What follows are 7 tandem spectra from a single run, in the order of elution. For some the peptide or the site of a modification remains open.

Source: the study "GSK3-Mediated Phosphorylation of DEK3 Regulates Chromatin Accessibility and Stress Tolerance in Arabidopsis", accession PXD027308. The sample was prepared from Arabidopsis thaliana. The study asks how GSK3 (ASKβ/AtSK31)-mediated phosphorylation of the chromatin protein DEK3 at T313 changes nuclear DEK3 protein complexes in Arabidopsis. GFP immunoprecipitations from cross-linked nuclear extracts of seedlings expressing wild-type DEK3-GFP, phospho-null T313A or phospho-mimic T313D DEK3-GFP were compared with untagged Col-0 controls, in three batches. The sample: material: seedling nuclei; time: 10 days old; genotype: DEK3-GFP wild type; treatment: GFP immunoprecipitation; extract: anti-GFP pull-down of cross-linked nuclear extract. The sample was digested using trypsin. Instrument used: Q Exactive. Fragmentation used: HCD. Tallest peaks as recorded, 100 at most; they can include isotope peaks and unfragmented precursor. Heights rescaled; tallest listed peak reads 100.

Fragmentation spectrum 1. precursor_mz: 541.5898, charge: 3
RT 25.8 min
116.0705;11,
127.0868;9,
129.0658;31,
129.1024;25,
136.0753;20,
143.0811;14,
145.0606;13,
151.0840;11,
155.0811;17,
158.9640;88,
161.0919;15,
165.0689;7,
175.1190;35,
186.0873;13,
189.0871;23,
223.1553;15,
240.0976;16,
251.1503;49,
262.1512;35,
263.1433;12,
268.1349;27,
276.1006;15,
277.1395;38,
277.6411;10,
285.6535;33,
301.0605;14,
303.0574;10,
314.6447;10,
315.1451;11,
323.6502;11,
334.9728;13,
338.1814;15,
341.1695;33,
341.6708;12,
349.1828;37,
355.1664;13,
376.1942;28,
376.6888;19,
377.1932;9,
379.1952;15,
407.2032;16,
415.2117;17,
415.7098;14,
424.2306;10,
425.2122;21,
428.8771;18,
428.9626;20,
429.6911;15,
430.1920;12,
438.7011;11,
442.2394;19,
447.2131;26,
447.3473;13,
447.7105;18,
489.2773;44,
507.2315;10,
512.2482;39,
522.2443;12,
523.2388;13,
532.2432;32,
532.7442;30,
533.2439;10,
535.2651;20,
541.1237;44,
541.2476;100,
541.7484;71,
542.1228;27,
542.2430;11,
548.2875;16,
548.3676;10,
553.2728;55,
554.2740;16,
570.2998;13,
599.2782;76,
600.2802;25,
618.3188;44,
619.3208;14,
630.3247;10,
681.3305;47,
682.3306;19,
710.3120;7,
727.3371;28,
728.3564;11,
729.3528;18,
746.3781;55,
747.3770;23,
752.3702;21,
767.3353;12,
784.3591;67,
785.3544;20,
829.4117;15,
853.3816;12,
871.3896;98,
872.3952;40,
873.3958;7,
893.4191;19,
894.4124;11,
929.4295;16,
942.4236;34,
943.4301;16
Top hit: HLSSQQASGQSYSSR
Confidence: 99%
Mods: none
Monoisotopic mass: 1621.7445 Da
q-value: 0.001
Termini: one end was not made by the enzyme
Assigned peaks:
imm(Y): 136.0753
int SG: 145.0606
y1: 175.1190
int GQ: 186.0873
a2: 223.1553
b2: 251.1503
y2: 262.1512
b5-H2O++: 268.1349
b5++: 277.1395
b5++ iso1: 277.6411
b3: 338.1814
b6++: 341.1695
b6++ iso1: 341.6708
y3: 349.1828
y6-H2O++: 355.1664
b7++: 376.6888
b7++ iso1: 377.1932
b4-H2O: 407.2032
b4: 425.2122
y4: 512.2482
b5-H2O: 535.2651
b5: 553.2728
b5 iso1: 554.2740
y5: 599.2782
y5 iso1: 600.2802
b6: 681.3305
b6 iso1: 682.3306
y6-NH3: 710.3120
y6: 727.3371
b7: 752.3702
y7-NH3: 767.3353
y7: 784.3591
y8-H2O: 853.3816
y8: 871.3896
y8 iso1: 872.3952
y8 iso2: 873.3958
y9: 942.4236
y9 iso1: 943.4301

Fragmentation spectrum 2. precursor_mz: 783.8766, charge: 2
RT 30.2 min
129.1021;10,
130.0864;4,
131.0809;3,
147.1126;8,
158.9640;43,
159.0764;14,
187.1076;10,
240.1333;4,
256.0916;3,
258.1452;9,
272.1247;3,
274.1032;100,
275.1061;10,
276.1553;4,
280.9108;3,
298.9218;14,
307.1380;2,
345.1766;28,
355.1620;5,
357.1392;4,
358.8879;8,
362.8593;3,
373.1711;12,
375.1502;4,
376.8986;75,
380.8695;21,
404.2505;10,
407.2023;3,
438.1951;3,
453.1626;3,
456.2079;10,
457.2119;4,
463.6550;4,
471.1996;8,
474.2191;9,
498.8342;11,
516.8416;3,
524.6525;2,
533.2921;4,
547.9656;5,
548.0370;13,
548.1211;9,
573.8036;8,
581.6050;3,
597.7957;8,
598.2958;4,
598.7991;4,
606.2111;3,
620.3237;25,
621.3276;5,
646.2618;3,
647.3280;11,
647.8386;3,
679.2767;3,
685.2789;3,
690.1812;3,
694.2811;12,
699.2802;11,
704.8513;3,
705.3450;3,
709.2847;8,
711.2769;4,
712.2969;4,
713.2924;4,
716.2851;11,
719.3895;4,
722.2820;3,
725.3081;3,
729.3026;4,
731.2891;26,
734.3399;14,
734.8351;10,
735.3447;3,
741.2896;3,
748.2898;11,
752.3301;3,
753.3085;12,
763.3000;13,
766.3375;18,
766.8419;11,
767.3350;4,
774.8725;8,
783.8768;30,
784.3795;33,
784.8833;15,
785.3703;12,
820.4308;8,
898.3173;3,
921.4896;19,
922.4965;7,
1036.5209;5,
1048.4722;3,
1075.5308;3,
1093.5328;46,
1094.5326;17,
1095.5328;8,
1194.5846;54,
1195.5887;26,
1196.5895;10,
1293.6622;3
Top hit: TGDVTGDTTVSEKEK
Confidence: 99%
Mods: none
Monoisotopic mass: 1565.7421 Da
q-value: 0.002
Termini: one end was not made by the enzyme
Assigned peaks:
y1-H2O: 129.1021
y1-NH3: 130.0864
a2: 131.0809
y1: 147.1126
b2: 159.0764
int VS: 187.1076
b3-H2O: 256.0916
y2-H2O: 258.1452
int GDV: 272.1247
b3: 274.1032
b3 iso1: 275.1061
y2: 276.1553
a4: 345.1766
b4-H2O: 355.1620
b4: 373.1711
int TGDT: 375.1502
y3: 404.2505
b5-H2O: 456.2079
b5-H2O iso1: 457.2119
b5: 474.2191
y4: 533.2921
y11++: 597.7957
y11++ iso1: 598.2958
y11++ iso2: 598.7991
y5: 620.3237
y5 iso1: 621.3276
b7: 646.2618
y12++: 647.3280
y6: 719.3895
b8-H2O: 729.3026
precursor-H2O++: 774.8725
precursor++: 783.8768
precursor++ iso1: 784.3795
precursor++ iso2: 784.8833
y8: 921.4896
y8 iso1: 922.4965
y9: 1036.5209
y10-H2O: 1075.5308
y10: 1093.5328
y10 iso1: 1094.5326
y10 iso2: 1095.5328
y11: 1194.5846
y11 iso1: 1195.5887
y11 iso2: 1196.5895
y12: 1293.6622

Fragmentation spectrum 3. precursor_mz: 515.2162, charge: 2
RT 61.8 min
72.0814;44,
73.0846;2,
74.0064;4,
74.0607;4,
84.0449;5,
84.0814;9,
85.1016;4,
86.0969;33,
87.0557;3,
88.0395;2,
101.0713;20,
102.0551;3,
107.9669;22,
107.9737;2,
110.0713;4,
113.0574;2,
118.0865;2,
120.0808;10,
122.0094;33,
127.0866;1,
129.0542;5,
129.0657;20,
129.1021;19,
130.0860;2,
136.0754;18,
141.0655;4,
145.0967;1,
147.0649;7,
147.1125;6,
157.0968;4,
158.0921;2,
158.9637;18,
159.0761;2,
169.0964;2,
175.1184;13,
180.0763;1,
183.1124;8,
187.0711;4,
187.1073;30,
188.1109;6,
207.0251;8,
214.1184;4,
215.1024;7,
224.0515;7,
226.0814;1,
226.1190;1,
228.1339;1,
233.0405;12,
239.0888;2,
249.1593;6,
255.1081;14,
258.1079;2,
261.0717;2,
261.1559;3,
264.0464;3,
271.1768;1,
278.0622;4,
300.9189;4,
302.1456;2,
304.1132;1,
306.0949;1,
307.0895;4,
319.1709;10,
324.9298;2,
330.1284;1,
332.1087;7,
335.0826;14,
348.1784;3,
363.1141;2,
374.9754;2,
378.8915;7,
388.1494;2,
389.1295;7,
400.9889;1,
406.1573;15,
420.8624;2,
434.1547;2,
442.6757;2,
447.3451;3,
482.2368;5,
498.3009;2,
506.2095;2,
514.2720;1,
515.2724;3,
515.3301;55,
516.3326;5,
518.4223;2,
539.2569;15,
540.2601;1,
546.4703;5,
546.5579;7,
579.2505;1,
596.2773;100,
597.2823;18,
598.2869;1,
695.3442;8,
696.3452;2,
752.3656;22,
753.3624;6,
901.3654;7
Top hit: GAC[+45.9877]GVGGYGSR
Confidence: 90%
Assigned peaks:
imm(V): 72.0814
imm(V) iso1: 73.0846
a2: 101.0713
b2: 129.0657
int GV-CO: 129.1021
imm(Y): 136.0754
int GV: 157.0968
y1-NH3: 158.0921
y1: 175.1184
int C[+45.9877]G: 207.0251
int GVG: 214.1184
b3: 278.0622
y3-NH3: 302.1456
int C[+45.9877]GV: 306.0949
a4: 307.0895
y3: 319.1709
b4: 335.0826
y7++: 348.1784
int C[+45.9877]GVG: 363.1141
a5: 406.1573
b5: 434.1547
y9-NH3++: 442.6757
y4: 482.2368
precursor-H2O++: 506.2095
y5: 539.2569
y5 iso1: 540.2601
y6-NH3: 579.2505
y6: 596.2773
y6 iso1: 597.2823
y6 iso2: 598.2869
y7: 695.3442
y7 iso1: 696.3452
y8: 752.3656
y8 iso1: 753.3624
y9: 901.3654

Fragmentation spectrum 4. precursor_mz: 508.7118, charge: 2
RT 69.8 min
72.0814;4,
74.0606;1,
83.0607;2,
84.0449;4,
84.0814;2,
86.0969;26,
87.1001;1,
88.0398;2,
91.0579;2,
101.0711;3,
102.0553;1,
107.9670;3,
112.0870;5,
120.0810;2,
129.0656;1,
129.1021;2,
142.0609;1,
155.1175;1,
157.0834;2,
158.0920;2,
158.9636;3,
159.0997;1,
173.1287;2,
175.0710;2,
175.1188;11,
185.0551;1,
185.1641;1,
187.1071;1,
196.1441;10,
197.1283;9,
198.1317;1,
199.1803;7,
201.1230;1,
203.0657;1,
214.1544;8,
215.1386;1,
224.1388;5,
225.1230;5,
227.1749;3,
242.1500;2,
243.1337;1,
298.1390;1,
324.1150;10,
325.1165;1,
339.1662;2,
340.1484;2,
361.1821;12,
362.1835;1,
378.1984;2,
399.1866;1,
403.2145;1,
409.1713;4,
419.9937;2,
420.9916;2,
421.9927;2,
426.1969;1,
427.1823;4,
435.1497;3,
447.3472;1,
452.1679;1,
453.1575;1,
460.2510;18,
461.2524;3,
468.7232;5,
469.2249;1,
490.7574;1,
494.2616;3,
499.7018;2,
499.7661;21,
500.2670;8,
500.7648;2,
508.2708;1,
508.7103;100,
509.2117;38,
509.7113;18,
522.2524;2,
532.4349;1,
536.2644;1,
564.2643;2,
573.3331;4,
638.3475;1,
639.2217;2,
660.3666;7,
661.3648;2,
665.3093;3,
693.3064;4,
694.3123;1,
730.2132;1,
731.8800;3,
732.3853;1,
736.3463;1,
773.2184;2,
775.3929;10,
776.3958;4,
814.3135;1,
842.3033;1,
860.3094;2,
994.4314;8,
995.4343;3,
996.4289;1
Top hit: LLEGEEC[Methylthio]R and a sodium ion in place of a proton (+21.982 Da), position not fixed by the fragments
Confidence: 40%
Not ruled out: none of these (confidence 60%)
Assigned peaks:
imm(E-H2O): 84.0449
imm(L/I): 86.0969
imm(L/I) iso1: 87.1001
imm(E): 102.0553
imm(R-NH3): 112.0870
y1-NH3: 158.0920
y1: 175.1188
a2: 199.1803
b2: 227.1749
y2: 324.1150
y2 iso1: 325.1165
b3: 378.1984
y3-H2O: 435.1497
y7++: 452.1679
y3: 453.1575
precursor-H2O++: 499.7018
precursor++: 508.7103
precursor++ iso1: 509.2117
precursor++ iso2: 509.7113
a5: 536.2644
b5: 564.2643
y5: 639.2217
a6: 665.3093
b6: 693.3064
b6 iso1: 694.3123
y6-NH3: 773.2184
b7: 842.3033

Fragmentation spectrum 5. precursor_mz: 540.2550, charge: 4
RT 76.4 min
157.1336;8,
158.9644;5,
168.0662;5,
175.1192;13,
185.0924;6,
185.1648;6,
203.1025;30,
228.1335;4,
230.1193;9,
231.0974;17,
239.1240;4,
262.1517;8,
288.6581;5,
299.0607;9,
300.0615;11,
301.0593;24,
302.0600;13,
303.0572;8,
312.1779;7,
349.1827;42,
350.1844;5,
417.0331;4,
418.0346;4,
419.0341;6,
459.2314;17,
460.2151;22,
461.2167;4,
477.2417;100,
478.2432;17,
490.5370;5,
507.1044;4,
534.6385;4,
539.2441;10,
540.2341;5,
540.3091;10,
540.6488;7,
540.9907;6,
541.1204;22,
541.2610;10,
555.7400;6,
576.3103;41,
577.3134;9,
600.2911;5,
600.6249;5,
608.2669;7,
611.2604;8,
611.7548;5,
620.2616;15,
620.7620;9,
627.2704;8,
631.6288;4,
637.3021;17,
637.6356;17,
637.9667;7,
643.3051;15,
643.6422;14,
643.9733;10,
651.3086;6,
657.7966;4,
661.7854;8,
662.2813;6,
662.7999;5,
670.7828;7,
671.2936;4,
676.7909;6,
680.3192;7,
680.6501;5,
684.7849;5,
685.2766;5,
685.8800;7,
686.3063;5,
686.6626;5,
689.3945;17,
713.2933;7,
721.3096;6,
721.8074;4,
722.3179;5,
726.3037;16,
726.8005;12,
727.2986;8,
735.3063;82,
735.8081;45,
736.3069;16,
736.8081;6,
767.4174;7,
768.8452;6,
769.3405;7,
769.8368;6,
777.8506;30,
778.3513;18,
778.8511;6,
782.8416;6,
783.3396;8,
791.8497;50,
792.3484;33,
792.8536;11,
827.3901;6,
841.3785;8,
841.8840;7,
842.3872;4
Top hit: unknown

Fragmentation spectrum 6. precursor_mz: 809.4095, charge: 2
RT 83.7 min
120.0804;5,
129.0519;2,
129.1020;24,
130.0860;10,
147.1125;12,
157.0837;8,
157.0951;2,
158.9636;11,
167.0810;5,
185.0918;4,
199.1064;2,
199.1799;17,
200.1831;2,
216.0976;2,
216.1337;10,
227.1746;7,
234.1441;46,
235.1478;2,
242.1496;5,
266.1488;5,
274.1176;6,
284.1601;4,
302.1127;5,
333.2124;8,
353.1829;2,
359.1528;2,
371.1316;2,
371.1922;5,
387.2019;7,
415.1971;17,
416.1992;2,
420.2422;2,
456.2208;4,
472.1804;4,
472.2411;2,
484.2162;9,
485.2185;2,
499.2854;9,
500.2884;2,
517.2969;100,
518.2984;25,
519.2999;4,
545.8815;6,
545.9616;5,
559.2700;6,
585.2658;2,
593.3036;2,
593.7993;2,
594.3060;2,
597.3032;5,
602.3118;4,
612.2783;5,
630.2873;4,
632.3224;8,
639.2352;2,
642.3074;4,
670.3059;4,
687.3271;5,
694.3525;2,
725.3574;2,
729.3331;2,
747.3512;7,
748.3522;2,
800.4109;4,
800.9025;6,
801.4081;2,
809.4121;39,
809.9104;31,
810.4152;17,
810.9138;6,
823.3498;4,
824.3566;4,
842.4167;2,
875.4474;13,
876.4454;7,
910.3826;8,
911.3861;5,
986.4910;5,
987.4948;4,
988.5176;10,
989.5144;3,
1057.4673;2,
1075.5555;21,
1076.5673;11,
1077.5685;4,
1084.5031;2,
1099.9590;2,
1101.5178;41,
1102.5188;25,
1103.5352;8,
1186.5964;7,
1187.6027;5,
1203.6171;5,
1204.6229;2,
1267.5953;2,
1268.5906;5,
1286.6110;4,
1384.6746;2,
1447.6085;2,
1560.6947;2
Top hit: N[Ammonia-loss]GFIQSLKDDPSVSK
Confidence: 70%
Not ruled out: none of these (confidence 30%)
Assigned peaks:
imm(F): 120.0804
y1-H2O: 129.1020
y1-NH3: 130.0860
y1: 147.1125
int PS-CO: 157.0951
int PS-H2O: 167.0810
int PS: 185.0918
int QS: 216.0976
y2-H2O: 216.1337
y2: 234.1441
y2 iso1: 235.1478
int IQ: 242.1496
int PSV-H2O: 266.1488
a3: 274.1176
int PSV: 284.1601
b3: 302.1127
y3: 333.2124
int KDD: 359.1528
int PSVS: 371.1922
a4: 387.2019
b4: 415.1971
b4 iso1: 416.1992
y4: 420.2422
int LKDD: 472.2411
y5-H2O: 499.2854
y5-H2O iso1: 500.2884
y5: 517.2969
y5 iso1: 518.2984
y5 iso2: 519.2999
y11-H2O++: 593.3036
y11++: 602.3118
b6-H2O: 612.2783
b6: 630.2873
y6: 632.3224
b7-H2O: 725.3574
y7-H2O: 729.3331
y7: 747.3512
y7 iso1: 748.3522
precursor++: 809.4121
precursor++ iso1: 809.9104
precursor++ iso2: 810.4152
precursor++ iso3: 810.9138
y8: 875.4474
y8 iso1: 876.4454
b9: 986.4910
b9 iso1: 987.4948
y10: 1075.5555
y10 iso1: 1076.5673
y10 iso2: 1077.5685
b10: 1101.5178
b10 iso1: 1102.5188
y11-NH3: 1186.5964
y11-NH3 iso1: 1187.6027
y11: 1203.6171
y11 iso1: 1204.6229
b12-H2O: 1267.5953
b13: 1384.6746

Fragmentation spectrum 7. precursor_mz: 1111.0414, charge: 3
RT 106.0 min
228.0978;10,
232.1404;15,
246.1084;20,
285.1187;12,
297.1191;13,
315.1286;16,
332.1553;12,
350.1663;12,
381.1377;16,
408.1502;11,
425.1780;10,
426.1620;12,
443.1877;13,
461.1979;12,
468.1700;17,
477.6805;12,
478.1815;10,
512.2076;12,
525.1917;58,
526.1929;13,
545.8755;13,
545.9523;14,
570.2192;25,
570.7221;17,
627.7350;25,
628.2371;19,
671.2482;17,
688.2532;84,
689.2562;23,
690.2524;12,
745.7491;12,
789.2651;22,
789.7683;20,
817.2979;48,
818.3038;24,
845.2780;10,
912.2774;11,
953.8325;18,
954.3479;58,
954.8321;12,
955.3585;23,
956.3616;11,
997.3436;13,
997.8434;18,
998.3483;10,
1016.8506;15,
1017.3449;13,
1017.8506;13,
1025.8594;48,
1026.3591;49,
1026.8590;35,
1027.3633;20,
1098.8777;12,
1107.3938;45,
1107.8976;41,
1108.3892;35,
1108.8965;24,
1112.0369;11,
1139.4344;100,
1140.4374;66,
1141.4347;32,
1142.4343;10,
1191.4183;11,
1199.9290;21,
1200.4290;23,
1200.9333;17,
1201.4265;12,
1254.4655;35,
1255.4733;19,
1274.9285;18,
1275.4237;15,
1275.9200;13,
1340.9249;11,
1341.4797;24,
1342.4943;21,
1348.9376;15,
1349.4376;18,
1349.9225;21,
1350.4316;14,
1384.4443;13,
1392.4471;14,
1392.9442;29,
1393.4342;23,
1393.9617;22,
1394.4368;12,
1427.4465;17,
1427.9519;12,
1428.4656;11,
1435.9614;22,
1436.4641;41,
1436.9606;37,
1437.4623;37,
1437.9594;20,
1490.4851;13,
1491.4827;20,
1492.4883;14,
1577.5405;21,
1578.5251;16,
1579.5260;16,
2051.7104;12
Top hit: TGSSQSSC[+45.9877]C[+45.9877]GQYGSGGSQSC[+45.9877]SN[+0.9840]GQHEYGSC[+45.9877]GR
Confidence: 90%
Assigned peaks:
b3-H2O: 228.0978
y2: 232.1404
b3: 246.1084
b4-H2O: 315.1286
y3: 381.1377
b5-H2O: 443.1877
b5: 461.1979
y4: 468.1700
y8++: 477.6805
y8++ iso1: 478.1815
y5: 525.1917
y5 iso1: 526.1929
y10++: 570.2192
y10++ iso1: 570.7221
y11++: 627.7350
y11++ iso1: 628.2371
y12++: 671.2482
y6: 688.2532
y6 iso1: 689.2562
y13++: 745.7491
y14++: 789.2651
y14++ iso1: 789.7683
y7: 817.2979
y7 iso1: 818.3038
y18++: 953.8325
y8: 954.3479
y8 iso1: 955.3585
y8 iso2: 956.3616
y19++: 997.3436
y19++ iso1: 997.8434
y19++ iso2: 998.3483
y20-H2O++: 1016.8506
y20-H2O++ iso1: 1017.3449
y20-H2O++ iso2: 1017.8506
y20++: 1025.8594
y20++ iso1: 1026.3591
y20++ iso2: 1026.8590
y20++ iso3: 1027.3633
y21-NH3++: 1098.8777
y21++: 1107.3938
y21++ iso1: 1107.8976
y10: 1139.4344
y10 iso1: 1140.4374
y10 iso2: 1141.4347
y10 iso3: 1142.4343
y23-NH3++: 1191.4183
y23++: 1199.9290
y23++ iso1: 1200.4290
y23++ iso2: 1200.9333
y23++ iso3: 1201.4265
y11: 1254.4655
y11 iso1: 1255.4733
y12: 1341.4797
y12 iso1: 1342.4943
y25++: 1348.9376
y25++ iso1: 1349.4376
y26++: 1392.4471
y26++ iso1: 1392.9442
y26++ iso2: 1393.4342
y27-NH3++: 1427.4465
y27-NH3++ iso1: 1427.9519
y27-NH3++ iso2: 1428.4656
y27++: 1435.9614
y27++ iso1: 1436.4641
y27++ iso2: 1436.9606
y27++ iso3: 1437.4623
y13: 1490.4851
y28-NH3++: 1491.4827
y14: 1577.5405